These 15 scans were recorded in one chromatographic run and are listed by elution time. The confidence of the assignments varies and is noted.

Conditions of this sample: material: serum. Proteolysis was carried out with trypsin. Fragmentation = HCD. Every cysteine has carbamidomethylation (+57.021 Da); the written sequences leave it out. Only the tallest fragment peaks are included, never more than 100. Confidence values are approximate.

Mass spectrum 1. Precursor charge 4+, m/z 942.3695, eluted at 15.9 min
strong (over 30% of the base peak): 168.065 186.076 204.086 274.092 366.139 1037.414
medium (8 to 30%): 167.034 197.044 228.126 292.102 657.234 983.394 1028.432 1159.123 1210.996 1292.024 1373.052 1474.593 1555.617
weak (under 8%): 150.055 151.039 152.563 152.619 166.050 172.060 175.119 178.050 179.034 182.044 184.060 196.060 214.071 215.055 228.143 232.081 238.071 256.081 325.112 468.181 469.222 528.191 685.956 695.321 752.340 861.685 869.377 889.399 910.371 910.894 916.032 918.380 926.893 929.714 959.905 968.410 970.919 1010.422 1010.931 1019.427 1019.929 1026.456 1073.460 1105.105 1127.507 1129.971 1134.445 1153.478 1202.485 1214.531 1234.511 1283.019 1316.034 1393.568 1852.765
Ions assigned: none
Ranking: no confident match

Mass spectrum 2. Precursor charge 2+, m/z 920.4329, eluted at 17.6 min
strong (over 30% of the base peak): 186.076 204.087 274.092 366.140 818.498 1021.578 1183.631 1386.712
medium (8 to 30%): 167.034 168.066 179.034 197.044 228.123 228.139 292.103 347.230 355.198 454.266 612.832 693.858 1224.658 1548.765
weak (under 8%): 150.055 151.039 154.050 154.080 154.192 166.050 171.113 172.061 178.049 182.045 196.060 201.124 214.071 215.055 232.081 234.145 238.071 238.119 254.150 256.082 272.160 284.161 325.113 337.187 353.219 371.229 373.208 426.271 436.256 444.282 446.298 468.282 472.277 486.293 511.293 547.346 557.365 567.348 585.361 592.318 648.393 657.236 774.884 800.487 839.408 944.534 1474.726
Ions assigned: HexNAc-2H2O 168.07, b2 171.11, HexNAc-H2O 186.08, int TV 201.12, HexNAc 204.09, y2 234.15, b3-H2O 254.15, b3 272.16, NeuAc-H2O 274.09, NeuAc 292.10, y3 347.23, b4-H2O 355.20, HexHexNAc 366.14, b4 373.21, a5 444.28, y4 446.30, b5-H2O 454.27, b5 472.28, Y1++ 511.29, y5 547.35, a6 557.37, b6-H2O 567.35, b6 585.36, y6 648.39, HexHexNAcNeuAc 657.24, Y0 818.50, Y1 1021.58
Ranking:
#1 VATTVISK, carrying O-linked sugar of composition HexNAc2Hex2NeuAc1 (+1021.360 Da) at an undetermined site: 0.90

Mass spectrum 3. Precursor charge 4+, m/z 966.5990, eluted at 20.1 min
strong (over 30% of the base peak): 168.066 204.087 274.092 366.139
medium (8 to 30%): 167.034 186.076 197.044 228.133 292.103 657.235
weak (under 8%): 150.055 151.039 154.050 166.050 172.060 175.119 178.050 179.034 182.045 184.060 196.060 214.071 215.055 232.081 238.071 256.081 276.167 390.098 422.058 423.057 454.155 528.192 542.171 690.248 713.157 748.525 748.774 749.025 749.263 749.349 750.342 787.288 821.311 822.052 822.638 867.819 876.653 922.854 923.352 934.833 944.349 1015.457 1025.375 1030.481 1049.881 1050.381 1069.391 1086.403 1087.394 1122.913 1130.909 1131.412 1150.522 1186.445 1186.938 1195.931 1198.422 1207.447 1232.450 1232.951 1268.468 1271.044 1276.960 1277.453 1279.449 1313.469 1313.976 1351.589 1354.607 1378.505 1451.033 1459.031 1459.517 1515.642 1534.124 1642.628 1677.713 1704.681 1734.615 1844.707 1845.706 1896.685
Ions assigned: HexNAc-2H2O 168.07, y1 175.12, HexNAc-H2O 186.08, HexNAc 204.09, NeuAc-H2O 274.09, NeuAc 292.10, HexHexNAc 366.14, Hex2HexNAc 528.19, HexHexNAcNeuAc 657.24, y6 749.35, Y0++ 821.31, Y1++ 922.85, Y1++ 13C 923.35, b9-H2O 1069.39, b9 1087.39, Y4++ 1186.45, Y4++ 13C 1186.94, Y1 1844.71, Y1 13C 1845.71
Ranking:
#1 NCCNTENPPGCYR carrying about 2222 Da of N-glycan of unsettled composition: 0.90

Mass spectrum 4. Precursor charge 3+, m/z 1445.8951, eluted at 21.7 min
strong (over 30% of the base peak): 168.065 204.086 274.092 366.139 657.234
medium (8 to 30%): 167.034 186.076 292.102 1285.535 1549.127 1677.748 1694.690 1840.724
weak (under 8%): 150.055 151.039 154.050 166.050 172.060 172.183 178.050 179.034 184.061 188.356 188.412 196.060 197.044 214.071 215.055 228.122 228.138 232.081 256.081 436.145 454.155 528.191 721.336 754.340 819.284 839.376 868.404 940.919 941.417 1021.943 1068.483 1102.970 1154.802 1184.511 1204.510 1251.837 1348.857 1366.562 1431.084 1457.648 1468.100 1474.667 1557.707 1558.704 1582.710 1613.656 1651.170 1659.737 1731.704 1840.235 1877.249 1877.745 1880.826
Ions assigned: none
Ranking: no confident match

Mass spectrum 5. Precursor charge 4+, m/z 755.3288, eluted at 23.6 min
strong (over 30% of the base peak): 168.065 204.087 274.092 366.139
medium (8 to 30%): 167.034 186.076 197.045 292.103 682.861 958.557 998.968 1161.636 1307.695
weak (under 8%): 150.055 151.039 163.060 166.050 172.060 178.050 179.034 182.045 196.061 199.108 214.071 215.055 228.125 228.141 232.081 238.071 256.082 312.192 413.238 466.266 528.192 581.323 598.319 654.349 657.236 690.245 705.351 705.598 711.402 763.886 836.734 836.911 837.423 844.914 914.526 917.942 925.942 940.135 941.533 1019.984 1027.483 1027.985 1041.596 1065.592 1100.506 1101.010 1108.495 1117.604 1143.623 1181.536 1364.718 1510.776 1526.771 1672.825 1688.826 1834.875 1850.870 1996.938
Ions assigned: HexNAc-2H2O 168.07, HexNAc-H2O 186.08, b2 199.11, HexNAc 204.09, NeuAc-H2O 274.09, NeuAc 292.10, b3 312.19, HexHexNAc 366.14, b4 413.24, b5-H2O 466.27, Hex2HexNAc 528.19, Y1++ 581.32, b6 598.32, Y1+Fuc++ 654.35, HexHexNAcNeuAc 657.24, Y2++ 682.86, b7 711.40, Y3++ 763.89, Y4++ 844.91, Y5++ 925.94, Y0 958.56, Y1 1161.64, Y1+Fuc 1307.70, Y2 1364.72, Y2+Fuc 1510.78, Y3 1526.77, Y4 1688.83, Y5 1850.87
Ranking:
#1 TPLTAN(HexNAc4Hex5Fuc1NeuAc1)ITK: 0.90
Error: +0.5 ppm
Stretches of unproven order: T1-P2, A5-N6, T8-K9

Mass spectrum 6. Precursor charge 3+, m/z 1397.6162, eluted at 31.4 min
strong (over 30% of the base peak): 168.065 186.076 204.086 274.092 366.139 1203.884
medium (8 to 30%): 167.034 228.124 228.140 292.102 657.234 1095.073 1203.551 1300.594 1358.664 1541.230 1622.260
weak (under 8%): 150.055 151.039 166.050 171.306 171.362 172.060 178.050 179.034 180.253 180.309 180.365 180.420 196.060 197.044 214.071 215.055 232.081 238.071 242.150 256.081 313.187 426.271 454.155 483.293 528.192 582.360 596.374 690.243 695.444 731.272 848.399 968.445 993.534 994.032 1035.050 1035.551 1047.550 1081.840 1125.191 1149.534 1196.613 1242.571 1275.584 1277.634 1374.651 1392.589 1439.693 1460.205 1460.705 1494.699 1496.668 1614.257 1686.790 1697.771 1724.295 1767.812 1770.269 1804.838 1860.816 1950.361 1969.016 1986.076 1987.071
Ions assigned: HexNAc-2H2O 168.07, HexNAc-H2O 186.08, HexNAc 204.09, b2 242.15, NeuAc-H2O 274.09, NeuAc 292.10, b3 313.19, HexHexNAc 366.14, b4 426.27, Hex2HexNAc 528.19, b6 596.37, HexHexNAcNeuAc 657.23, b7 695.44, Y0++ 993.53, Y0++ 13C 994.03, Y1++ 1095.07, Y2++ 1196.61, Y3++ 1277.63, Y4++ 1358.66, Y5++ 1439.69
Ranking:
#1 LQAILGVPWKDKN(HexNAc4Hex5NeuAc2)CTSR: 0.90
Error: +0.6 ppm
Stretches of unproven order: L1-Q2, L5-G6, P8-R17

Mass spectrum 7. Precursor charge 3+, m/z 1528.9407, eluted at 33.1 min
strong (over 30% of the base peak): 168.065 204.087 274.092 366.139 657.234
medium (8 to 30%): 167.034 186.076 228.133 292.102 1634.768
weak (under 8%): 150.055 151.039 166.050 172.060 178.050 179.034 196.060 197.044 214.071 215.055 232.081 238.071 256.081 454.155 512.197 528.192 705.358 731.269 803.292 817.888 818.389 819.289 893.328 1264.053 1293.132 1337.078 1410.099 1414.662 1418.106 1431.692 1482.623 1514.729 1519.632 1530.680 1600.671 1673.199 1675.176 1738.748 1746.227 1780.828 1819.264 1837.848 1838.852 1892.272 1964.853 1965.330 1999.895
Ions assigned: none
Ranking: none found

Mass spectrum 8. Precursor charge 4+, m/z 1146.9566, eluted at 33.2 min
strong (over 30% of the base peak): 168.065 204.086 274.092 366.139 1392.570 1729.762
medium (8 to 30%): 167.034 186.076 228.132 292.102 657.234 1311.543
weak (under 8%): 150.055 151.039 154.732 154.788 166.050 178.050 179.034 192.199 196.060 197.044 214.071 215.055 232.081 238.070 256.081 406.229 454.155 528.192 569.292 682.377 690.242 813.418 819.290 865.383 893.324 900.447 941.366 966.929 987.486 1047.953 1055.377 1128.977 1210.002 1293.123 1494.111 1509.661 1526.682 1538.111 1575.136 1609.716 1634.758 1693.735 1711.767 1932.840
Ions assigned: none
Ranking: not identified

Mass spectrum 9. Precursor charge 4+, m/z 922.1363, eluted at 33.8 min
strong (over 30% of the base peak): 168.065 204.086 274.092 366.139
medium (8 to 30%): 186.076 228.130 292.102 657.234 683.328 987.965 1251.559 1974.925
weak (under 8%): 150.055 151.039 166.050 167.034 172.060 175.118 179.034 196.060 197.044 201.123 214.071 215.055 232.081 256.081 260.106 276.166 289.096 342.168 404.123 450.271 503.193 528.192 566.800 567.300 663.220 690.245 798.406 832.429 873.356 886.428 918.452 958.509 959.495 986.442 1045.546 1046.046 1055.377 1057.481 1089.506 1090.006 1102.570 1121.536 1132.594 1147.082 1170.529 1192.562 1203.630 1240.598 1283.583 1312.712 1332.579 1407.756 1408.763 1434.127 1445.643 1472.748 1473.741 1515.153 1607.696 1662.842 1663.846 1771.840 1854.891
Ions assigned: HexNAc-2H2O 168.07, y1 175.12, HexNAc-H2O 186.08, HexNAc 204.09, b2 260.11, NeuAc-H2O 274.09, y2 276.17, int CQ 289.10, NeuAc 292.10, HexHexNAc 366.14, int CQD 404.12, b4 503.19, Hex2HexNAc 528.19, HexHexNAcNeuAc 657.23, b5 663.22, b7 873.36, Y0++ 886.43, b8 986.44, Y1++ 987.97, b9 1057.48, Y2++ 1089.51, Y2++ 13C 1090.01, Y3++ 1170.53, Y4++ 1251.56, Y5++ 1332.58, Y0 1771.84, Y1 1974.93
Ranking:
#1 VCQDCPLLAPLN(HexNAc4Hex5NeuAc1)DTR: 0.90
Error: -0.1 ppm
Stretches of unproven order: V1-C2, Q3-D4, P6-L7, P10-D13

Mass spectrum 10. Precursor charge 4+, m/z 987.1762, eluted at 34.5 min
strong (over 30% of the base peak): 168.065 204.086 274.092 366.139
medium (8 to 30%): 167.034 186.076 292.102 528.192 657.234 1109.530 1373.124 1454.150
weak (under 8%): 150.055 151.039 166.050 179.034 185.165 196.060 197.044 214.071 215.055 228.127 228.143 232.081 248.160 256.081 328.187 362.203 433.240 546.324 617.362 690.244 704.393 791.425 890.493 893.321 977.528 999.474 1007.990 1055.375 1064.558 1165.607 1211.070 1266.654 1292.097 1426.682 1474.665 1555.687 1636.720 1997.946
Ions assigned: HexNAc-2H2O 168.07, a2 185.17, HexNAc-H2O 186.08, HexNAc 204.09, y2 248.16, b3 328.19, y3 362.20, HexHexNAc 366.14, y4 433.24, Hex2HexNAc 528.19, y5 546.32, y6 617.36, y7 704.39, y8 791.43, y9 890.49, y10 977.53, Y0++ 1007.99, y11 1064.56, Y1++ 1109.53, y12 1165.61, Y2++ 1211.07, y13 1266.65, Y3++ 1292.10, Y4++ 1373.12, y14 1426.68, Y5++ 1454.15
Ranking:
#1 VIDFNCTTSSVSSALANTK with an N-glycan of about 1931 Da, composition not settled: 0.90

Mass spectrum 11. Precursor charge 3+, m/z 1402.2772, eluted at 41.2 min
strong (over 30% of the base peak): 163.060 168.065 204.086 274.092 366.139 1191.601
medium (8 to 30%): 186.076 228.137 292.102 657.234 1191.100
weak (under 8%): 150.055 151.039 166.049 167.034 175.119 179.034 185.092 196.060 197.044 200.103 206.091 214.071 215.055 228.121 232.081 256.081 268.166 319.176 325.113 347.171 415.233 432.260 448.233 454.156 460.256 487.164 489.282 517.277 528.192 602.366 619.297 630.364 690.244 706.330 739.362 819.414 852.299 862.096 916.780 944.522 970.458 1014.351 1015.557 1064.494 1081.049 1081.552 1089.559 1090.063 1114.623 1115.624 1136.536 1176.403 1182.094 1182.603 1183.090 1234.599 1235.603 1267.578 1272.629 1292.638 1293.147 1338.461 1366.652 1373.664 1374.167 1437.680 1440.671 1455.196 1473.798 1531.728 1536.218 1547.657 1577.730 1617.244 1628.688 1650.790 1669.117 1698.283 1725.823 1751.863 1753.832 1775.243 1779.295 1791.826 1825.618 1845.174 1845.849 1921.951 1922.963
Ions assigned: HexNAc-2H2O 168.07, y1 175.12, HexNAc-H2O 186.08, b3 200.10, HexNAc 204.09, a4 319.18, b4 347.17, HexHexNAc 366.14, a5 432.26, y3 448.23, b5 460.26, a6 489.28, b6 517.28, Hex2HexNAc 528.19, a7 602.37, y5 619.30, b7 630.36, y6 706.33, y7 819.41, Y2+++ 862.10, b10 944.52, b11 1015.56, y9 1064.49, Y0++ 1089.56, Y0++ 13C 1090.06, b12 1114.62, b12 13C 1115.62, Y1++ 1191.10, Y1++ 13C 1191.60, y11 1234.60, Y2++ 1292.64, Y3++ 1373.66, Y3++ 13C 1374.17, y14-NH3 1531.73
Ranking:
#1 AGAFLGLTNVAVMNLSGNCLR with an N-glycan of about 2027 Da, composition not settled: 0.90

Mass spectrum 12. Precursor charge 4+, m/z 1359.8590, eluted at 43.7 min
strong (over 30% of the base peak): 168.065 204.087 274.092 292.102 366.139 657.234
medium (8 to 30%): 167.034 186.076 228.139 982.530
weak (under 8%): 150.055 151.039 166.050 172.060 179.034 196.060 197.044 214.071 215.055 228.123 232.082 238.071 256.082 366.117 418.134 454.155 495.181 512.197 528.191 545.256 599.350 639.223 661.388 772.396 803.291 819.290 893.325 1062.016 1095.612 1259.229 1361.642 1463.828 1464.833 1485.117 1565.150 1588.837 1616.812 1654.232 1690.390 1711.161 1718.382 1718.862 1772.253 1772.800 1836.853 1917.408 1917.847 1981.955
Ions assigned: none
Ranking: no confident match

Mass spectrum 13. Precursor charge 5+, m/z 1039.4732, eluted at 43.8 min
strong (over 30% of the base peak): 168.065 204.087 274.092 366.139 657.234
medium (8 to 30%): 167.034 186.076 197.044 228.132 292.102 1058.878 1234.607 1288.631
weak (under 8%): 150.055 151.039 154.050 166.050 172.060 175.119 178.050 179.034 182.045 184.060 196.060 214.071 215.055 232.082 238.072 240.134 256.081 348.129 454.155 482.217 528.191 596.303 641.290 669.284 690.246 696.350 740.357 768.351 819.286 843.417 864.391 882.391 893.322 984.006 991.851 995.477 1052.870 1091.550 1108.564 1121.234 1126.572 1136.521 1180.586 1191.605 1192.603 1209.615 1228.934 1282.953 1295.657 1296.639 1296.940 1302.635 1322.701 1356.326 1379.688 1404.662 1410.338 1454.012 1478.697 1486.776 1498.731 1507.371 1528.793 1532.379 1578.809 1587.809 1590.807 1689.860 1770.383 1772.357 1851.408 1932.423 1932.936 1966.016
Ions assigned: HexNAc-2H2O 168.07, y1 175.12, HexNAc-H2O 186.08, HexNAc 204.09, int NL 228.13, NeuAc-H2O 274.09, NeuAc 292.10, HexHexNAc 366.14, y3 482.22, Hex2HexNAc 528.19, b11-H2O++ 596.30, a6 641.29, HexHexNAcNeuAc 657.23, b6 669.28, y5 696.35, a7 740.36, b7 768.35, y6 843.42, b8-H2O 864.39, b8 882.39, b9 995.48, Y1+++ 1058.88, b10 1108.56, Y2+++ 1126.57, y9-H2O 1180.59, b11-H2O 1191.61, b11-H2O 13C 1192.60, b11 1209.62, Y4+++ 1234.61, y10 1295.66, Y1++ 1587.81, Y3++ 1770.38, Y4++ 1851.41, Y5++ 1932.42, Y5++ 13C 1932.94
Ranking:
#1 ESVTDHVNLITPLEKPLQNFTLCFR, glycosylated (about 2222 Da of glycan, composition uncertain): 0.90

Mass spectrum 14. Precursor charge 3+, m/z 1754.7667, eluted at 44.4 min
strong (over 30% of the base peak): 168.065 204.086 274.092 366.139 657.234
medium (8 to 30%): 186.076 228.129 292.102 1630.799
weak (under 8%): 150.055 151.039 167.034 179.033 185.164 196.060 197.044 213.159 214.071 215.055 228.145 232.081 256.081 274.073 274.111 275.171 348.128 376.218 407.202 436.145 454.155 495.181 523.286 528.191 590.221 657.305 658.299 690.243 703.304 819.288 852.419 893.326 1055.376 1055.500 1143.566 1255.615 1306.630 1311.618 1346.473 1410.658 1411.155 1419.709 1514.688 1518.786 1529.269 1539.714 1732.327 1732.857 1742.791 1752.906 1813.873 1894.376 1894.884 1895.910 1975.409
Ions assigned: HexNAc-2H2O 168.07, a2 185.16, HexNAc-H2O 186.08, HexNAc 204.09, b2 213.16, NeuAc-H2O 274.09, y3 275.17, NeuAc 292.10, HexHexNAc 366.14, y4 376.22, y5 523.29, Hex2HexNAc 528.19, int PSGSM(ox)N 590.22, HexHexNAcNeuAc 657.23, y9 852.42, b11 1143.57, b12 1306.63, y14 1311.62, b13 1419.71, b14 1518.79, y16 1539.71, Y1++ 1630.80, Y2++ 1732.33, Y4++ 1894.38, Y5++ 1975.41
Ranking:
#1 IVLDPSGSM(ox)NIYLVLDGSDSIGASN(HexNAc4Hex5NeuAc2)FTGAK: 0.90
Error: +0.9 ppm
Stretches of unproven order: I1-V2, L3-I11, L15-D16, G17-I21, G22-N25, G28-K30

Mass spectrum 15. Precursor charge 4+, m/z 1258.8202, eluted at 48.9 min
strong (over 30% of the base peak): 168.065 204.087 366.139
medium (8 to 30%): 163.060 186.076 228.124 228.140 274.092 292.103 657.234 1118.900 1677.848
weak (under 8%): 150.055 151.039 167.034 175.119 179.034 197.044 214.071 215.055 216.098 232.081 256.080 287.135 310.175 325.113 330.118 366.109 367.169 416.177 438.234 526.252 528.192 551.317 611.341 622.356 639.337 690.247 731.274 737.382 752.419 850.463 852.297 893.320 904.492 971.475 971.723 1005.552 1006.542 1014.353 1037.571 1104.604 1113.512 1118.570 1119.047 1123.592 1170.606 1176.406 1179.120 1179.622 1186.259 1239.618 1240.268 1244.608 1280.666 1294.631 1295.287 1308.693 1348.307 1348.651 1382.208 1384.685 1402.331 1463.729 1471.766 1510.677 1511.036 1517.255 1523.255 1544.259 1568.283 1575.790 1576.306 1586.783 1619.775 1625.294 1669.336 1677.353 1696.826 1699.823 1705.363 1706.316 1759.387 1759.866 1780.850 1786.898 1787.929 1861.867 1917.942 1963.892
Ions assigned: HexNAc-2H2O 168.07, y1 175.12, HexNAc-H2O 186.08, HexNAc 204.09, int SQ 216.10, int SQA 287.14, HexHexNAc 366.14, Hex2HexNAc 528.19, y8 904.49, y10 1104.60, y12 1308.69, y13 1471.77, Y1++ 1517.26, y14 1586.78, Y3++ 1699.82, Y4++ 1780.85, y16 1786.90, Y5++ 1861.87, y17 1917.94
Ranking:
#1 ANLSSQALQMSLDYGFVTPLTSMSIR plus an N-glycan near 2200 Da; its composition is open, taking the precursor as the M+2 isotope peak: 0.90